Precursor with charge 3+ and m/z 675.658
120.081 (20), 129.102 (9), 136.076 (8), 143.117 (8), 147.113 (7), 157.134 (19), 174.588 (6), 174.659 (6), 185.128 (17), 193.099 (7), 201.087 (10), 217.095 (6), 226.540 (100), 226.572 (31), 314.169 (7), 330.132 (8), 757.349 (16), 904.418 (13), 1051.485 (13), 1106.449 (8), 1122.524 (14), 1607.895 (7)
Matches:
1. LAEFAEEIAFFGGEHTEK 90%
PTMs: none; Calculated mass: 2023.9527 Da; Intensity explained: 42%; Cleavages seen: 7 of 17; Neutral mass: 2023.952 Da
Peak assignments: 147.113 (y1) | 757.349 (y7) | 904.418 (y8) | 1051.485 (y9) | 1122.524 (y10) | 185.128 (b2) | 314.169 (b3) | 129.102 (y1-H2O) | 157.134 (a2) | 330.132 (internal-AEE) | 120.081 (F immonium)

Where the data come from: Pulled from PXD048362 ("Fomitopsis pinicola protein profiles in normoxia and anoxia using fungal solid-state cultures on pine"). Species sampled: Fomitopsis pinicola. The proteins were cleaved with trypsin. Instrument used: Orbitrap Exploris 480.